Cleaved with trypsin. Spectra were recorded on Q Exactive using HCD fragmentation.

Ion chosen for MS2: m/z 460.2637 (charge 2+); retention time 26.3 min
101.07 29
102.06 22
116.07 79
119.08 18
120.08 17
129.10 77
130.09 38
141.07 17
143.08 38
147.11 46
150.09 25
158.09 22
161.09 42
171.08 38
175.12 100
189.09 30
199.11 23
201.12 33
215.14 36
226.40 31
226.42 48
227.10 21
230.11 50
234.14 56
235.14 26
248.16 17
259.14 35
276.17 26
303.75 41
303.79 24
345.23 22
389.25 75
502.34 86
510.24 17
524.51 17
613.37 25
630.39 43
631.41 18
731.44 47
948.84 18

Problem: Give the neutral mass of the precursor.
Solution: The m/z less the proton mass (1.00728), all multiplied by 2, is 918.513 Da.

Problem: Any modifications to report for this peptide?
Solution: No modification to report.

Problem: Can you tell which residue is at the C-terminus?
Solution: R, arginine.

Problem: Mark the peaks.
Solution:
- 175.12: y1 +R
- 276.17: y2 +T
- 389.25: y3 +L
- 502.34: y4 +I
- 630.39: y5 +Q
- 731.44: y6 +T
- 189.09: b2 +ST
- 158.09: y1-17
- 259.14: y2-17
- 613.37: y5-17
- 171.08: b2-18
- 161.09: a2
- 101.07: imm(Q)

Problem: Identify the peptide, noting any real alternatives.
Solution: STTQILTR (99%)

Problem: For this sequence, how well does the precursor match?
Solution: The m/z calculates to 460.2640, so the error is -0.6 ppm.

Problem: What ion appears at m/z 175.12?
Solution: Identity of m/z 175.12: y1 - the last residue (R), charge 1+.